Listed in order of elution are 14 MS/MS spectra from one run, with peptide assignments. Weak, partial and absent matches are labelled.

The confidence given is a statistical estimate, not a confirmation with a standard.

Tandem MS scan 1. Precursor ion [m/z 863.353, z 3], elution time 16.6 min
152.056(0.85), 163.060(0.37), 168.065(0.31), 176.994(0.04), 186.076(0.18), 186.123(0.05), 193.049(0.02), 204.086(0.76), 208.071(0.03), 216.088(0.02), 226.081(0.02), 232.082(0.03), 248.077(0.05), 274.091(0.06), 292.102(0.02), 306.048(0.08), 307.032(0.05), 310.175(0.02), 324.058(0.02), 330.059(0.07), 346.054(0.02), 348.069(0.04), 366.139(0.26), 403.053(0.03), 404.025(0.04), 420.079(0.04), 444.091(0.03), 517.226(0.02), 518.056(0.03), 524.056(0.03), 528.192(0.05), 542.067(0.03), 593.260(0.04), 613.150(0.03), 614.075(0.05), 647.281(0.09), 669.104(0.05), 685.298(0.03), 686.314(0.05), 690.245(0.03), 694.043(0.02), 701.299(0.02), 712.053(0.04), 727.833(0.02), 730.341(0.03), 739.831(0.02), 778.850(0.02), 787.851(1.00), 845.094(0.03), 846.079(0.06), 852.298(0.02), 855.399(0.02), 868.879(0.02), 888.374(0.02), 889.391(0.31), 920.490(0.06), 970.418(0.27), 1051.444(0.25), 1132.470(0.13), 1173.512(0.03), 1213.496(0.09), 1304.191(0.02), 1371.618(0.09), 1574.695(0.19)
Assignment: DTGKDAVNC(cam)TYK, glycosylated (about 1216 Da of glycan, composition uncertain)
Confidence in the match: fairly confident
Next best: none found
Annotation: 310.175 is y2, 685.298 is y5, 855.399 is y7, 970.418 is y8, 517.226 is b5, 168.065 is HexNAc-2H2O, 186.076 is HexNAc-H2O, 204.086 is HexNAc, 366.139 is HexHexNAc, 528.192 is Hex2HexNAc, 593.260 is Y2(3+), 647.281 is Y3(3+), 686.314 is Y0(2+), 701.299 is Y4(3+), 787.851 is Y1(2+), 889.391 is Y2(2+), 1051.444 is Y4(2+), 1132.470 is Y5(2+), 1371.618 is Y0, 1574.695 is Y1, 186.123 is int GK

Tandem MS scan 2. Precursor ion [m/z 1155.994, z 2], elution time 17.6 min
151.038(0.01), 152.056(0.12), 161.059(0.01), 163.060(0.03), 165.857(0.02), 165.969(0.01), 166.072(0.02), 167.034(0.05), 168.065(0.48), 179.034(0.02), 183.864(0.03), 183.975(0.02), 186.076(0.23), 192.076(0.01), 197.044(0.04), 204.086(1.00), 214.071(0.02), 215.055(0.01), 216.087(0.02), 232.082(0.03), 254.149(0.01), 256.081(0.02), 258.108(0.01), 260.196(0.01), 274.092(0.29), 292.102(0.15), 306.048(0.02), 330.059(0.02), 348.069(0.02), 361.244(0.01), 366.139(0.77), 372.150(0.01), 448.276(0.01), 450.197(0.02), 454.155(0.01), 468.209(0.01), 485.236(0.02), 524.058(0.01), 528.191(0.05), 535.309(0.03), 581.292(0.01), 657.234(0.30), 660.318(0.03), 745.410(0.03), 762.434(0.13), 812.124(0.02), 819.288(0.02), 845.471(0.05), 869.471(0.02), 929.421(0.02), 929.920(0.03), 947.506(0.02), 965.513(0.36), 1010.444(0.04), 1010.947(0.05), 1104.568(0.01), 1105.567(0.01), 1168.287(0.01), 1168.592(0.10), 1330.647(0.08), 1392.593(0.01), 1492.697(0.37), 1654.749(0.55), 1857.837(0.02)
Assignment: LN(HexNAc3Hex4NeuAc1)SSTIK
Confidence in the match: fairly confident
Next best: none found
Chemical formula: C91H155N13O55 | Bonds covered: 4 of 6 | Stretches of unproven order: L1-N2, I6-K7
Annotation: 260.196 is y2, 361.244 is y3, 448.276 is y4, 535.309 is y5, 485.236 is b5-H2O, 168.065 is HexNAc-2H2O, 186.076 is HexNAc-H2O, 204.086 is HexNAc, 274.092 is NeuAc-H2O, 292.102 is NeuAc, 366.139 is HexHexNAc, 528.191 is Hex2HexNAc, 657.234 is HexHexNAcNeuAc, 762.434 is Y0, 965.513 is Y1, 1168.592 is Y2, 1330.647 is Y3, 1492.697 is Y4, 1654.749 is Y5

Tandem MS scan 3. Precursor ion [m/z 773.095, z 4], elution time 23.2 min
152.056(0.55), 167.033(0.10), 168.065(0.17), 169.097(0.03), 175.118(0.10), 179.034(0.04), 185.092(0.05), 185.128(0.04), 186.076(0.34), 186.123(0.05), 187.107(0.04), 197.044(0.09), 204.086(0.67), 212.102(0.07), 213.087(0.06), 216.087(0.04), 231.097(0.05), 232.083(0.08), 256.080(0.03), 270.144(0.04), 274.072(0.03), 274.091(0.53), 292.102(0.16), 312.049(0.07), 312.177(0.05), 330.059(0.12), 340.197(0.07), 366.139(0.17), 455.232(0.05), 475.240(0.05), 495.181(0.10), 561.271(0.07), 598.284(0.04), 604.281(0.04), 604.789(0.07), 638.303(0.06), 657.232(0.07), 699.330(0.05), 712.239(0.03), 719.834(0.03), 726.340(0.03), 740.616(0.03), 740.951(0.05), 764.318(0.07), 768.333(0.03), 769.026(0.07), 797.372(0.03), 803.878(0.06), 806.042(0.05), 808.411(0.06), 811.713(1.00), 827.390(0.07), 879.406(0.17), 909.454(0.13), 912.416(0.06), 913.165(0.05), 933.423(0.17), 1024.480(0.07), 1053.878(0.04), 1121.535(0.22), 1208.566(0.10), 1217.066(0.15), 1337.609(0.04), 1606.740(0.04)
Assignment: GAPNKEETPATESPDTGLYYHR, carrying O-linked sugar of composition HexNAc1Hex1NeuAc1 (+656.228 Da) at an undetermined site
Confidence in the match: fairly confident
Next best: none found
Annotation: 175.118 is y1, 312.177 is y2, 475.240 is y3, 638.303 is y4, 808.411 is y6, 270.144 is y6(3+), 909.454 is y7, 455.232 is y7(2+), 1024.480 is y8, 1121.535 is y9, 561.271 is y9(2+), 1208.566 is y10, 604.789 is y10(2+), 1337.609 is y11, 719.834 is y12(2+), 1606.740 is y14, 803.878 is y14(2+), 769.026 is y20(3+), 726.340 is b7, 827.390 is b8, 604.281 is b12-H2O(2+), 168.065 is HexNAc-2H2O, 186.076 is HexNAc-H2O, 204.086 is HexNAc, 274.091 is NeuAc-H2O, 292.102 is NeuAc, 366.139 is HexHexNAc, 657.232 is HexHexNAcNeuAc, 811.713 is Y0(3+), 879.406 is Y1(3+), 1217.066 is Y0(2+), 169.097 is int AP, 185.092 is int SP, 212.102 is int PN, 213.087 is int PD, 231.097 is int ET, 340.197 is int PNK, 598.284 is int PNKEE, 699.330 is int PNKEET

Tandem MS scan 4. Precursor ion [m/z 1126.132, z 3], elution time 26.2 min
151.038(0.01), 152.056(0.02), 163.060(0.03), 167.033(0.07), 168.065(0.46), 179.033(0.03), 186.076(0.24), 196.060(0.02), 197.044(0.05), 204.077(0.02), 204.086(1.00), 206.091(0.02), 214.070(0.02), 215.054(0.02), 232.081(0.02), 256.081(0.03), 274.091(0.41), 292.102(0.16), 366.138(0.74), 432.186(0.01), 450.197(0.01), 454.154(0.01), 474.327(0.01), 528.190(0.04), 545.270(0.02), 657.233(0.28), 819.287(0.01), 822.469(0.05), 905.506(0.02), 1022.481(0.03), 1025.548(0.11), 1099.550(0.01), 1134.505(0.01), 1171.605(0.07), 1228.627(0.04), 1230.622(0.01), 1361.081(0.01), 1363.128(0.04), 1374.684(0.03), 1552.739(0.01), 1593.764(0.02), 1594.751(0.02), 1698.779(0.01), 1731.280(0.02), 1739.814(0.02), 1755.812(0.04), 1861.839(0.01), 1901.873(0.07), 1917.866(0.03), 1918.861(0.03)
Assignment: AN(HexNAc5Hex5Fuc1NeuAc2)YTILK
Confidence in the match: fairly confident
Next best: none found
Chemical formula: C136H222N16O81 | Bonds covered: 2 of 6 | Stretches of unproven order: A1-Y3, I5-K7
Annotation: 474.327 is y4, 450.197 is b4, 432.186 is b4-H2O, 545.270 is b5-H2O, 168.065 is HexNAc-2H2O, 186.076 is HexNAc-H2O, 204.086 is HexNAc, 274.091 is NeuAc-H2O, 292.102 is NeuAc, 366.138 is HexHexNAc, 528.190 is Hex2HexNAc, 657.233 is HexHexNAcNeuAc, 822.469 is Y0, 1025.548 is Y1, 1171.605 is Y1+Fuc, 1228.627 is Y2, 1374.684 is Y2+Fuc, 1552.739 is Y4

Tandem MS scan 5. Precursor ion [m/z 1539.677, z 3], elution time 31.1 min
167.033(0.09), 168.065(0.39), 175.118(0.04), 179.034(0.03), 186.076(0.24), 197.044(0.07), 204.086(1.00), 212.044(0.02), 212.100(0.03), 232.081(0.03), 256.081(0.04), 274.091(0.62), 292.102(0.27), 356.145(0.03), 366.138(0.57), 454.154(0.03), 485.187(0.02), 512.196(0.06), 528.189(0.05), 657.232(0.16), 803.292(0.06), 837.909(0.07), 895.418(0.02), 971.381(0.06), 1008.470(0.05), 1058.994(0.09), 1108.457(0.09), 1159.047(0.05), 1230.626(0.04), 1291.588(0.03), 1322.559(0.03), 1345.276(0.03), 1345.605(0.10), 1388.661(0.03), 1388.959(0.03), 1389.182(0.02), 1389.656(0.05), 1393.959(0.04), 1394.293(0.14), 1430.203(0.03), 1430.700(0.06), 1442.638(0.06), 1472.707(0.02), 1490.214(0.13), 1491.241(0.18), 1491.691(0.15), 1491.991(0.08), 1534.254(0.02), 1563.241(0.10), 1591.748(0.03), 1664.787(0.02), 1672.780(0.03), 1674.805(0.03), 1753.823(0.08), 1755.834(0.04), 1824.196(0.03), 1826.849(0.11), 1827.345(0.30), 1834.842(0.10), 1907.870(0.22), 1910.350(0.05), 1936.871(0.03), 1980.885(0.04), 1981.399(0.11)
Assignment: FVNVTVTPEDQC(cam)RPNNVC(cam)TGVLTR, glycosylated (about 1841 Da of glycan, composition uncertain)
Confidence in the match: fairly confident
Next best: none found
Annotation: 175.118 is y1, 1230.626 is y11, 1674.805 is y14, 837.909 is y14(2+), 895.418 is y15(2+), 1008.470 is y17(2+), 1058.994 is y18(2+), 1159.047 is y20(2+), 168.065 is HexNAc-2H2O, 186.076 is HexNAc-H2O, 204.086 is HexNAc, 274.091 is NeuAc-H2O, 292.102 is NeuAc, 366.138 is HexHexNAc, 512.196 is HexHexNAcFuc, 528.189 is Hex2HexNAc, 657.232 is HexHexNAcNeuAc, 1388.661 is Y0(2+), 1490.214 is Y1(2+), 1563.241 is Y1+Fuc(2+), 1591.748 is Y2(2+), 1664.787 is Y2+Fuc(2+), 1672.780 is Y3(2+), 1753.823 is Y4(2+), 1834.842 is Y5(2+), 212.100 is int PN

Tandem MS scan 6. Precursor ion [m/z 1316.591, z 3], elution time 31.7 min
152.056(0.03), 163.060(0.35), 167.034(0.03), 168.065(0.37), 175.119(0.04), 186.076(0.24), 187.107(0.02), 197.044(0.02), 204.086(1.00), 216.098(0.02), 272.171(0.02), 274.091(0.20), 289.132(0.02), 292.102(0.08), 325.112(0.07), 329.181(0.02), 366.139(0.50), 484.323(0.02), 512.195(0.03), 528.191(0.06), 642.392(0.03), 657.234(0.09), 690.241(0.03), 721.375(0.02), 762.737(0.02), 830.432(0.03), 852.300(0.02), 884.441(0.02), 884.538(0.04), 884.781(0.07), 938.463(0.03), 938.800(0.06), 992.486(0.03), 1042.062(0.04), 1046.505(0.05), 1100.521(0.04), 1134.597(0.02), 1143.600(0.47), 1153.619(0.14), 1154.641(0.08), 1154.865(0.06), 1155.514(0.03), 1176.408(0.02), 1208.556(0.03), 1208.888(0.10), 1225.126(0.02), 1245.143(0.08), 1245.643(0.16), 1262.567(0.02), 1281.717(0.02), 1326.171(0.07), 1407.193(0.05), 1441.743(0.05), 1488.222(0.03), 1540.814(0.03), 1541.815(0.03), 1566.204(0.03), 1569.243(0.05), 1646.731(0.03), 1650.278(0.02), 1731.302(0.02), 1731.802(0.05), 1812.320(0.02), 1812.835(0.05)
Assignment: TNITLVC(cam)KPGDLESAPVLR, glycosylated (about 1865 Da of glycan, composition uncertain)
Confidence in the match: fairly confident
Next best: none found
Annotation: 175.119 is y1, 484.323 is y4, 1153.619 is y11, 1281.717 is y12, 1540.814 is y14, 216.098 is b2, 329.181 is b3, 1441.743 is b13, 721.375 is b13(2+), 168.065 is HexNAc-2H2O, 186.076 is HexNAc-H2O, 204.086 is HexNAc, 366.139 is HexHexNAc, 528.191 is Hex2HexNAc, 762.737 is Y1(3+), 830.432 is Y2(3+), 884.441 is Y3(3+), 938.463 is Y4(3+), 992.486 is Y5(3+), 1042.062 is Y0(2+), 1143.600 is Y1(2+), 1245.143 is Y2(2+), 1326.171 is Y3(2+), 1407.193 is Y4(2+), 1488.222 is Y5(2+), 289.132 is int C(cam)K, 884.781 is Y3(3+) isotope, 938.800 is Y4(3+) isotope, 1245.643 is Y2(2+) isotope, 1541.815 is y14 isotope

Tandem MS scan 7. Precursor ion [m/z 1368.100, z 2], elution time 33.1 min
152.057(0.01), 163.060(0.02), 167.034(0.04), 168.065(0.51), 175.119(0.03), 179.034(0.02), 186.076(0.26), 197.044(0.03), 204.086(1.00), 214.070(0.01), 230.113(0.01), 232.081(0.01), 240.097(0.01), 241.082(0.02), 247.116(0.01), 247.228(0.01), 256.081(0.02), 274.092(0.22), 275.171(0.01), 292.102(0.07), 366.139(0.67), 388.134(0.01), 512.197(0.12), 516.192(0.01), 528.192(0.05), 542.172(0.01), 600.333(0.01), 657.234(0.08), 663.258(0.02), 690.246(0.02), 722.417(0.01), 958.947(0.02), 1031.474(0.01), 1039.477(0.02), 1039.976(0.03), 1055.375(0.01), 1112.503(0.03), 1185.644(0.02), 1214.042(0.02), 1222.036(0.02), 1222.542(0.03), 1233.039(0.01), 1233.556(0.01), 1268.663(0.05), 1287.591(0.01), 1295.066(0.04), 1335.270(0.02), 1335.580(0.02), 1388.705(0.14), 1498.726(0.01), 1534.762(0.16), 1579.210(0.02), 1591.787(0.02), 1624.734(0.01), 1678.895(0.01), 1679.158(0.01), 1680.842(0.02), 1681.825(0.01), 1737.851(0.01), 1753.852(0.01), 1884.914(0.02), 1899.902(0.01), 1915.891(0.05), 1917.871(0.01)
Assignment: SYNVTSVLFR with an N-glycan of about 1550 Da, composition not settled
Confidence in the match: fairly confident
Next best: none found
Annotation: 175.119 is y1, 722.417 is y6, 168.065 is HexNAc-2H2O, 186.076 is HexNAc-H2O, 204.086 is HexNAc, 366.139 is HexHexNAc, 512.197 is HexHexNAcFuc, 528.192 is Hex2HexNAc, 1039.477 is Y5(2+), 1185.644 is Y0, 1388.705 is Y1, 1534.762 is Y1+Fuc, 1591.787 is Y2, 1737.851 is Y2+Fuc, 1753.852 is Y3, 1915.891 is Y4, 1039.976 is Y5(2+) isotope

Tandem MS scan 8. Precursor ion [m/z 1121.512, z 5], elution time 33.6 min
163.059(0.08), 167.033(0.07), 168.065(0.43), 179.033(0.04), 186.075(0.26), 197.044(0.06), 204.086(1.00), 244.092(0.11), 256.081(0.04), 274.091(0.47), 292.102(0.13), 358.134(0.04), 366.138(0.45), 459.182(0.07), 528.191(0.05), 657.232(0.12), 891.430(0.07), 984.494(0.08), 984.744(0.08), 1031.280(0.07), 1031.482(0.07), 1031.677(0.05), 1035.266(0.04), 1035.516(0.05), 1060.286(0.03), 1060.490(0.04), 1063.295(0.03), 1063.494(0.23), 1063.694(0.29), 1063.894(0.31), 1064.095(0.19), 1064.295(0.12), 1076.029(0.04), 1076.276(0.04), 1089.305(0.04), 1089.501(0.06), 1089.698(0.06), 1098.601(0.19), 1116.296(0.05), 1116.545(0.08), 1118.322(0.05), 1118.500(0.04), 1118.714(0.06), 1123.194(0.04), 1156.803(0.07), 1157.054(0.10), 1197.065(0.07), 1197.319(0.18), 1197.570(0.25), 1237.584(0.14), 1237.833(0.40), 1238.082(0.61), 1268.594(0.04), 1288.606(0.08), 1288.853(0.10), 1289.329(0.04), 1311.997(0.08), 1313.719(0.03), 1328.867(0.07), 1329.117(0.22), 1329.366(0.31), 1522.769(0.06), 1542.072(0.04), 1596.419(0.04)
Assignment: unidentified

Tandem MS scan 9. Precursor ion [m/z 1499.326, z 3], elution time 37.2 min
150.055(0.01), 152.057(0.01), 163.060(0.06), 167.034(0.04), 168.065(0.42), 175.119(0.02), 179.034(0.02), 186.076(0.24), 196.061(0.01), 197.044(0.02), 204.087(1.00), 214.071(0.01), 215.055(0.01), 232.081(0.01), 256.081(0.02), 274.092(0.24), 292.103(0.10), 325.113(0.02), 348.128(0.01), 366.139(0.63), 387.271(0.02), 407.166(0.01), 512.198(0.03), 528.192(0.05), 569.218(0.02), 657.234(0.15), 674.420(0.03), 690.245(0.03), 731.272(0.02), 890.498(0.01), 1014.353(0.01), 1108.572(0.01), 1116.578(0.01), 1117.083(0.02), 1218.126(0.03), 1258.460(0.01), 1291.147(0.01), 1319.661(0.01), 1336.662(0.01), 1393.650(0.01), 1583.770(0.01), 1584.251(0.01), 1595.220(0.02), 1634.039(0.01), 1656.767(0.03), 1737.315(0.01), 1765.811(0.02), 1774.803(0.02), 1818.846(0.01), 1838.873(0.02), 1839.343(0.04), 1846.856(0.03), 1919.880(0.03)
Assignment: LDAPTNLQFVN(HexNAc5Hex5Fuc1NeuAc1)ETDSTVLVR via the M+1 peak
Confidence in the match: fairly confident
Next best: none found
Chemical formula: C184H300N32O96 | Bonds covered: 4 of 19 | Stretches of unproven order: L1-E12, T13-D14, S15-V17, L18-V19
Annotation: 175.119 is y1, 387.271 is y3, 674.420 is y6, 890.498 is y8, 168.065 is HexNAc-2H2O, 186.076 is HexNAc-H2O, 204.087 is HexNAc, 274.092 is NeuAc-H2O, 292.103 is NeuAc, 366.139 is HexHexNAc, 512.198 is HexHexNAcFuc, 528.192 is Hex2HexNAc, 657.234 is HexHexNAcNeuAc, 1116.578 is Y0(2+), 1218.126 is Y1(2+), 1291.147 is Y1+Fuc(2+), 1319.661 is Y2(2+), 1117.083 is Y0(2+) isotope

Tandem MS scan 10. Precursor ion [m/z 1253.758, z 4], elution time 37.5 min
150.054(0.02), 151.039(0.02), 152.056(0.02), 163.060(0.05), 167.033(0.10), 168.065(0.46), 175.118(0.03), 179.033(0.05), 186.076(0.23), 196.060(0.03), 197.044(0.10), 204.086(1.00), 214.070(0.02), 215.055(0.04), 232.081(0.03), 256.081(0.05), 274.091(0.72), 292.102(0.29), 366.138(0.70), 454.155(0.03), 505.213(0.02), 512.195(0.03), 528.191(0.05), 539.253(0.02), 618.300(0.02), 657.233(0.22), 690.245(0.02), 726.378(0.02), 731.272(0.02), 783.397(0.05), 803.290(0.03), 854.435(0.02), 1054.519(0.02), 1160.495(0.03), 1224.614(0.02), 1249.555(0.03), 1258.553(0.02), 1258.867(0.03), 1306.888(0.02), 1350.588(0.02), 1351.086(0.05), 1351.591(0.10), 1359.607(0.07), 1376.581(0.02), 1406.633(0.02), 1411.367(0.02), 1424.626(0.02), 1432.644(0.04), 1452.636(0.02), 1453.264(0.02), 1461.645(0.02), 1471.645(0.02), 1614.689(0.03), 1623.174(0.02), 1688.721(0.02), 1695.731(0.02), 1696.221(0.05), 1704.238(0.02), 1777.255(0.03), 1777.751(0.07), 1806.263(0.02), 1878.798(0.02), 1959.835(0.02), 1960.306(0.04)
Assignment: none found

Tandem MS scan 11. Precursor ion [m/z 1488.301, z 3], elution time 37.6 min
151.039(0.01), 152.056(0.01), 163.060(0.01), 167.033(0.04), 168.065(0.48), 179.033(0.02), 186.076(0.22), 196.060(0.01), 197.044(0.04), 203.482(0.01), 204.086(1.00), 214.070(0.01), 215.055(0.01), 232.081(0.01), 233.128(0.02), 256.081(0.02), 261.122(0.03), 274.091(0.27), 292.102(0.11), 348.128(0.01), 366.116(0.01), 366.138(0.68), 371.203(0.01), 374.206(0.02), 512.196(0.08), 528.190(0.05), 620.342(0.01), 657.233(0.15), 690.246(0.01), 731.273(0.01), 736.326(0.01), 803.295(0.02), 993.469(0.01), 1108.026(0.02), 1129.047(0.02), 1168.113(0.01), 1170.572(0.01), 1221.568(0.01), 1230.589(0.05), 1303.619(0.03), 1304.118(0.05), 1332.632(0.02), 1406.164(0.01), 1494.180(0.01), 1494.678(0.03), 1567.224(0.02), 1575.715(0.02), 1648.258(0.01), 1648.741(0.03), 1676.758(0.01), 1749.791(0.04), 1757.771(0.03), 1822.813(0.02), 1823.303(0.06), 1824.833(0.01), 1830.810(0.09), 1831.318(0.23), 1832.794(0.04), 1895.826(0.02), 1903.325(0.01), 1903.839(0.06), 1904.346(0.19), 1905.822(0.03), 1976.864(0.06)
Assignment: VFPYISVMVNNGSLSYDHSK, glycosylated (about 2206 Da of glycan, composition uncertain)
Confidence in the match: fairly confident
Next best: none found
Annotation: 371.203 is y3, 736.326 is y6, 993.469 is y9, 1221.568 is y11, 620.342 is b5, 168.065 is HexNAc-2H2O, 186.076 is HexNAc-H2O, 204.086 is HexNAc, 274.091 is NeuAc-H2O, 292.102 is NeuAc, 366.138 is HexHexNAc, 512.196 is HexHexNAcFuc, 528.190 is Hex2HexNAc, 657.233 is HexHexNAcNeuAc, 1129.047 is Y0(2+), 1230.589 is Y1(2+), 1303.619 is Y1+Fuc(2+), 1494.180 is Y4(2+), 233.128 is int PY-CO, 261.122 is int PY, 374.206 is int PYI, 1304.118 is Y1+Fuc(2+) isotope, 1494.678 is Y4(2+) isotope

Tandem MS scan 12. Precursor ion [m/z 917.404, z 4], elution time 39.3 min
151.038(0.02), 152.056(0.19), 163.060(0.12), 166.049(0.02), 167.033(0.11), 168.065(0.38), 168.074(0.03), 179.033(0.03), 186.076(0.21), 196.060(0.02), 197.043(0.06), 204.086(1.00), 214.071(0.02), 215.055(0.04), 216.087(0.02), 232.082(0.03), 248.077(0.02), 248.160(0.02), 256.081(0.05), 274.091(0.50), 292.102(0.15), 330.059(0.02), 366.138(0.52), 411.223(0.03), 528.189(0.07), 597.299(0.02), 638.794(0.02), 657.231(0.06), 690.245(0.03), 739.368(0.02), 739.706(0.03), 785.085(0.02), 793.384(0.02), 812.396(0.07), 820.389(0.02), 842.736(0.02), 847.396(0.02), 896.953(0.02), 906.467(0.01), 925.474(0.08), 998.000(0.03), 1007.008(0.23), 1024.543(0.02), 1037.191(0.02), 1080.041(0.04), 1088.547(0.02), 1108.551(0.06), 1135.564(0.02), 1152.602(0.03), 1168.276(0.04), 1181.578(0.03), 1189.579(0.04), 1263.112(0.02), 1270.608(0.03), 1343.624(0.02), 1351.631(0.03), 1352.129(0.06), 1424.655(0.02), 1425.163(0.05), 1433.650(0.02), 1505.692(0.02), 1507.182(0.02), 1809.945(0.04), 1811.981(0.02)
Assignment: LN(HexNAc3Hex5Fuc1NeuAc1)DTTLQVLNTWYTK
Confidence in the match: fairly confident
Next best: none found
Chemical formula: C153H244N24O78 | Bonds covered: 7 of 14 | Stretches of unproven order: L1-L6, N10-T11, T14-K15
Annotation: 248.160 is y2, 411.223 is y3, 597.299 is y4, 812.396 is y6, 925.474 is y7, 1024.543 is y8, 1152.602 is y9, 168.065 is HexNAc-2H2O, 186.076 is HexNAc-H2O, 204.086 is HexNAc, 274.091 is NeuAc-H2O, 292.102 is NeuAc, 366.138 is HexHexNAc, 528.189 is Hex2HexNAc, 657.231 is HexHexNAcNeuAc, 739.368 is Y2(3+), 793.384 is Y3(3+), 847.396 is Y4(3+), 1007.008 is Y1(2+), 1080.041 is Y1+Fuc(2+), 1108.551 is Y2(2+), 1181.578 is Y2+Fuc(2+), 1189.579 is Y3(2+), 1270.608 is Y4(2+), 1351.631 is Y5(2+), 1809.945 is Y0, 739.706 is Y2(3+) isotope, 1352.129 is Y5(2+) isotope

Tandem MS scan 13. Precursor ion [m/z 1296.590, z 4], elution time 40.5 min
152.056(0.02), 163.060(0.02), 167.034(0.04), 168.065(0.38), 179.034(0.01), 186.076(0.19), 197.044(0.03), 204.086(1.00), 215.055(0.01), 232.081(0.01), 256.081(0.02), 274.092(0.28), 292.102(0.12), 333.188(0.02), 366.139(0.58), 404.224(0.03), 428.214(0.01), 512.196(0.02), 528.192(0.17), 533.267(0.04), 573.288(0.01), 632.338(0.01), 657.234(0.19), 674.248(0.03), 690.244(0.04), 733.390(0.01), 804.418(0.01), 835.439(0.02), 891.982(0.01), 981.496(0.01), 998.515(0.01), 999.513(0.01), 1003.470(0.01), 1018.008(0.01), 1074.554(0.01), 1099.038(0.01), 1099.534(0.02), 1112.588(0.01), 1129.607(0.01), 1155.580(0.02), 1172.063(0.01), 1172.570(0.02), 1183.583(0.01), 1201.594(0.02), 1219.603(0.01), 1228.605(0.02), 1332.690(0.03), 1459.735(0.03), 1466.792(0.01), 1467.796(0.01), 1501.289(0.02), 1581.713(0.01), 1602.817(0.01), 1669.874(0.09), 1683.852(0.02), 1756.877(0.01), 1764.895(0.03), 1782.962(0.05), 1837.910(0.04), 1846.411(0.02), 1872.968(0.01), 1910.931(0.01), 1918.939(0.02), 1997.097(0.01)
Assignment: none found

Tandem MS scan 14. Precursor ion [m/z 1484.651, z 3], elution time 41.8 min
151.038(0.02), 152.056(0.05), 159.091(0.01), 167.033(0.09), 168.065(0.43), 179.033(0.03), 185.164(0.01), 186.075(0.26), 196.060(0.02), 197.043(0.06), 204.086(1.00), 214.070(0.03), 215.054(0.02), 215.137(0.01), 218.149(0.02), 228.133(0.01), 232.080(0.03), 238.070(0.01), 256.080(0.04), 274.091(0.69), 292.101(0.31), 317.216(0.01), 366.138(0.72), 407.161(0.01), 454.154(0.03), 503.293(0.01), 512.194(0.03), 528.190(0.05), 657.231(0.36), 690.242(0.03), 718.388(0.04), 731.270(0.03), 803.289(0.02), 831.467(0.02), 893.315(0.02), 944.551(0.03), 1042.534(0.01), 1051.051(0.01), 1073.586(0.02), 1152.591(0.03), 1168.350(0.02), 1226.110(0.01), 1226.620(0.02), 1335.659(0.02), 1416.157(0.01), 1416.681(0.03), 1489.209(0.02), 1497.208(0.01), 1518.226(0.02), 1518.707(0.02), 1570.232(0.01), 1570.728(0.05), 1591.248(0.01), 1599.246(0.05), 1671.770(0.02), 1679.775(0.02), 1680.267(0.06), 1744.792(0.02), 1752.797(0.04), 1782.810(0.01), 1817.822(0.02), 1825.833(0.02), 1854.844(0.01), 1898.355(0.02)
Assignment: VLSN(HexNAc4Hex5Fuc1NeuAc2)NSDANLELINTWVAK
Confidence in the match: fairly confident
Next best: none found
Chemical formula: C182H295N31O96 | Bonds covered: 7 of 18 | Stretches of unproven order: V1-L10, N14-T15, A18-K19
Annotation: 218.149 is y2, 317.216 is y3, 503.293 is y4, 718.388 is y6, 831.467 is y7, 944.551 is y8, 1073.586 is y9, 185.164 is a2, 168.065 is HexNAc-2H2O, 186.075 is HexNAc-H2O, 204.086 is HexNAc, 274.091 is NeuAc-H2O, 292.101 is NeuAc, 366.138 is HexHexNAc, 512.194 is HexHexNAcFuc, 528.190 is Hex2HexNAc, 657.231 is HexHexNAcNeuAc, 1051.051 is Y0(2+), 1152.591 is Y1(2+), 1497.208 is Y5(2+), 228.133 is int NL, 159.091 is W immonium

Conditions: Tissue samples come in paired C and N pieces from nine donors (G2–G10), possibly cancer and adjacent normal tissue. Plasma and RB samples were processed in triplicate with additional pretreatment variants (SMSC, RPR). Proteins were proteolysed with trypsin. Fragment ions were generated by HCD.